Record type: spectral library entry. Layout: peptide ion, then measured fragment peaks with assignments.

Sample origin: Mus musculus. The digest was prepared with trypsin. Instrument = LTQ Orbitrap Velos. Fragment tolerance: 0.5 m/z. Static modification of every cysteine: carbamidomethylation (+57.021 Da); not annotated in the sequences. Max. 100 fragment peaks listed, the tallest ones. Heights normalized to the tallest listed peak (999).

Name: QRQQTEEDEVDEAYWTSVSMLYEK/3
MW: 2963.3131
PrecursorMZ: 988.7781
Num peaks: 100
296.3 37
327.4 29
332.3 22
339.4 23
368.6 45
380.4 35
393.4 35
411.4 45
416.2 35
439.3 209 y3
440.4 41 y3 M+1
472.2 43
496.2 34
506.2 36
512.2 42
514.4 70
552.3 89 y4
553.3 48
563.8 66
586.4 94
607.3 46
656.5 71
670.7 102
683.4 227 y5
684.5 86 y5 M+1
685.7 93
730.8 135
735.7 211 b12-H2O++
770.6 999 y6
771.6 443
772.5 163
816.1 183
852.4 256
853.7 242
861.6 207 y14++ or b14++
869.6 142 y7
887.4 144
945.9 172
949.0 404
954.3 265
954.9 168 b15++
956.6 630 y8
957.6 354 y8 M+1
1030.7 259
1039.9 233
1040.8 166
1057.7 608 y9
1058.7 256 y9 M+1
1089.2 330
1123.8 133
1133.6 122
1141.7 245 b19++
1181.7 100
1199.1 154
1207.9 152
1243.7 556 y10 or b10
1244.6 320
1245.6 148
1254.8 170 b21-H2O++
1263.8 127 b21++
1264.6 143
1321.7 70
1325.1 53
1328.3 65
1332.8 53
1334.4 66
1345.8 54
1394.8 86
1397.7 89
1406.8 195 y11
1407.8 247
1408.6 61
1409.9 200 b23++ or y23-H2O++
1480.0 65
1492.8 94
1494.8 101
1508.3 39
1509.1 51
1558.7 69 b13
1559.8 43 b13 M+1
1562.5 39
1579.8 44
1600.8 33
1605.5 29
1633.8 26
1652.7 27
1654.7 26
1664.1 31
1715.8 35
1722.0 42
1722.9 94
1724.0 31
1736.8 51
1763.3 28
1815.0 53
1830.9 54
1842.0 22
1847.9 25
1872.0 25
1890.8 60
Assignment confidence: firm

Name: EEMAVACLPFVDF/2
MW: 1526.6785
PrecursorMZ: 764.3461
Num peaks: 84
223.1 11
234.3 11
239.1 12
241.4 14
244.4 15
245.2 44
281.2 112 y2
292.3 24
311.3 33
312.5 39
354.9 43
358.8 50
372.3 40 b3-H2O
373.3 40
443.3 55 b4-H2O
444.3 41
448.5 52
459.4 92
461.2 61 b4
484.3 57
532.2 70 a5
535.3 51
537.3 61
559.4 77
560.2 565 b5
561.2 147 b5 M+1
624.4 762 y5
625.3 160 y5 M+1
629.7 59
631.3 122 b6
686.4 107
719.6 127
724.6 173
728.6 219
729.6 145
737.4 339 y6
738.5 131 y6 M+1
791.4 210 b7
792.5 65 b7 M+1
799.6 56
800.5 51
803.4 102
804.5 52
851.6 64
876.7 114
888.7 90
897.5 180 y7
898.7 79
904.4 519 b8
905.3 196 b8 M+1
959.1 53
966.6 42
968.5 999 y8
969.5 436 y8 M+1
970.2 39
1001.6 40
1035.9 36
1051.0 33
1054.9 33
1067.4 129 y9
1091.6 27
1107.7 34
1147.1 33
1148.5 76 b10
1149.5 43 b10 M+1
1154.1 28
1178.0 35
1211.6 19
1212.8 20
1247.6 288 b11
1248.5 195 b11 M+1
1250.3 22
1270.9 32
1288.8 26
1309.6 41
1325.7 15
1329.7 17
1362.2 36
1363.5 36
1376.7 14
1377.9 25
1397.6 13
1421.5 13
1439.1 15
Assignment confidence: firm